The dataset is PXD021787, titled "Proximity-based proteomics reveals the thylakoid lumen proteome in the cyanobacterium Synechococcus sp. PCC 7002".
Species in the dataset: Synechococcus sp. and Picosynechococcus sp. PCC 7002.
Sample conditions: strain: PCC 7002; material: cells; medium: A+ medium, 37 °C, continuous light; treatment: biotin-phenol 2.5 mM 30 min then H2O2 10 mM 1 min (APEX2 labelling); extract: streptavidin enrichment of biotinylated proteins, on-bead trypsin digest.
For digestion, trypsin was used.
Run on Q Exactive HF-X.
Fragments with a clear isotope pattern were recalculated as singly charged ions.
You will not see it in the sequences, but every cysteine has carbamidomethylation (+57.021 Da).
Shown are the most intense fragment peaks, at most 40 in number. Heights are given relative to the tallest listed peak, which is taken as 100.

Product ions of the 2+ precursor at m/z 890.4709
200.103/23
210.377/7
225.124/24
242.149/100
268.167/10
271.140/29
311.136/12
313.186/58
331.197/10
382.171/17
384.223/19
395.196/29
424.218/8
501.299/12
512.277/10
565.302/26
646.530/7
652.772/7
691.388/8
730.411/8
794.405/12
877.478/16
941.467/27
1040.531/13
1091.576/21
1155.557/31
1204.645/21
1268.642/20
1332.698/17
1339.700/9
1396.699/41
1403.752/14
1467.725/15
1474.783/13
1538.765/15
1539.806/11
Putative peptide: LQAAGALDVFTQGITM[Oxidation]K (99%)
PTMs: oxidation on M16; Formula: C78H130N20O25S; Mass error: +2.0 ppm; Matched intensity: 81%; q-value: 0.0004; Source protein: Putative nickel insertion protein (SYNPCC7002_A1710, B1XPA6); Precursor neutral mass: 1778.927 Da; Stretches of unproven order: L1-Q2, T11-Q12, G13-I14, T15-K17
Fragment annotation: int(QA) = 200.10, b2-NH3 = 225.12, b2 = 242.15, int(QAA) = 271.14, b3 = 313.19, y3-CH4SO = 331.20, b4 = 384.22, y3 = 395.20, b5-NH3 = 424.22, y5-CH4SO = 501.30, b6 = 512.28, y5 = 565.30, y7 = 794.41, y8 = 941.47, y9 = 1040.53, y10 = 1155.56, y11-CH4SO = 1204.65, y11 = 1268.64, y13-CH4SO = 1332.70, y12 = 1339.70, y13 = 1396.70, y14 = 1467.73, y15-CH4SO = 1474.78, y15 = 1538.77